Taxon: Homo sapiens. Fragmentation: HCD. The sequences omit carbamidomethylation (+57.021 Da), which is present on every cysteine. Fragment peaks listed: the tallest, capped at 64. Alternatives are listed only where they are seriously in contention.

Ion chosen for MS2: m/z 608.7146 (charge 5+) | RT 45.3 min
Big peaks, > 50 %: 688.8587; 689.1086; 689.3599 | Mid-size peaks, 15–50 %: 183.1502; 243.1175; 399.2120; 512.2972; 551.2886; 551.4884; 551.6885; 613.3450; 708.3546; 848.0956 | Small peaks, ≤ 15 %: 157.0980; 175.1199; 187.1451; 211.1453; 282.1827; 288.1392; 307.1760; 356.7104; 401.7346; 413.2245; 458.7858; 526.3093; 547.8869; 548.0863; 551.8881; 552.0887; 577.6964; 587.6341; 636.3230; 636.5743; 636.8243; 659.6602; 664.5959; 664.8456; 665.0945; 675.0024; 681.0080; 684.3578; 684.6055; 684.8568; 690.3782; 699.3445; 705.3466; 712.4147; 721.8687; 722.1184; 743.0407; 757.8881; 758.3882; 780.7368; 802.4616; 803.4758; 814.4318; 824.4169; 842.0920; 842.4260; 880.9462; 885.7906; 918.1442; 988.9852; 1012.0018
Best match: VGMPIAMLLHTDGAHERPGGDATVTISHR (almost certain, 99%)
Modifications: none
Monoisotopic mass: 3038.5178 Da
Mass error: +6.2 ppm
Share of listed intensity explained: 40%
Bonds covered: 16 of 28
Protein match: Bifunctional methylenetetrahydrofolate dehydrogenase/cyclohydrolase, mitochondrial (MTHFD2, P13995)
Protein's organism: Homo sapiens
Peak assignments: 157.0980 b2, 175.1199 y1, 282.1827 PIA internal, 288.1392 b3, 307.1760 y5 2+, 356.7104 y6 2+, 399.2120 y3, 413.2245 MPIA internal, 512.2972 y4, 526.3093 PIAML internal, 551.2886 y26 5+, 551.4884 y26 5+ 13C, 551.6885 y26 5+ 13C2, 551.8881 y26 5+ 13C3, 587.6341 y17 3+, 613.3450 y5, 659.6602 y19 3+, 681.0080 b20 3+, 705.3466 y20 3+, 712.4147 y6, 743.0407 b22 3+, 780.7368 y22 3+, 824.4169 y23 3+, 848.0956 y24 3+, 880.9462 y17 2+, 885.7906 y25 3+, 918.1442 y26 3+, 988.9852 y19 2+, 1012.0018 b20-H2O 2+